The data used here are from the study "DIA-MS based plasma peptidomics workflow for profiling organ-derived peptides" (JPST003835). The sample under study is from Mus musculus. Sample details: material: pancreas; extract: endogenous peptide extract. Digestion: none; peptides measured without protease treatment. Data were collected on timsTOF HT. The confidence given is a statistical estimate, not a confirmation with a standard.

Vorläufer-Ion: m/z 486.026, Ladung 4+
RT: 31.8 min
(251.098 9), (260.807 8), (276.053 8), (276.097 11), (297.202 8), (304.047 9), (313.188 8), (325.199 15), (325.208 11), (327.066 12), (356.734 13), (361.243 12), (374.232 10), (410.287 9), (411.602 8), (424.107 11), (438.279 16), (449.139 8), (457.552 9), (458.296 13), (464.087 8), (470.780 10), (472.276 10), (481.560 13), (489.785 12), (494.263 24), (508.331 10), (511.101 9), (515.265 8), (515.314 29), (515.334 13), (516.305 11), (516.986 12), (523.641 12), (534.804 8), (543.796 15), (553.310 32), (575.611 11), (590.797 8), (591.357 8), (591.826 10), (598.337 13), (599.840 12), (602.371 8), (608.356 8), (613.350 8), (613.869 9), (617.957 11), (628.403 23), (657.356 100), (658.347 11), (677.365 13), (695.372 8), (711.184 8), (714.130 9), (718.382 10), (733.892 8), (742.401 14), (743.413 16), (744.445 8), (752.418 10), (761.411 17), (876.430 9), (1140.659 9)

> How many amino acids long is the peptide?
17 residues in total.

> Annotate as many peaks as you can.
361.243 y3 | 458.296 y4 | 515.314 y5 | 628.403 y6 | 752.418 y13(2+) | 325.199 b3 | 438.279 b4 | 553.310 b5 | 599.840 b10(2+) | 657.356 b11(2+) | 742.401 b13(2+) | 743.413 y13-H2O(2+) | 733.892 b13-NH3(2+) | 297.202 a3 | 410.287 a4

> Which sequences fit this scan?
RPAIDYNRVLDLGPITK [0.90]

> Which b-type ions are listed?
b3, b4, b5, b10, b11 and b13.

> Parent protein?
Pancreatic secretory granule membrane major glycoprotein GP2 (Gp2, Q9D733), residues 480 to 496.

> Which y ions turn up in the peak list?
y3, y4, y5, y6 and y13.

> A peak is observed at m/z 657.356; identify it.
m/z 657.356 corresponds to b11(2+), i.e. the first 11 residues (RPAIDYNRVLD), charge 2+.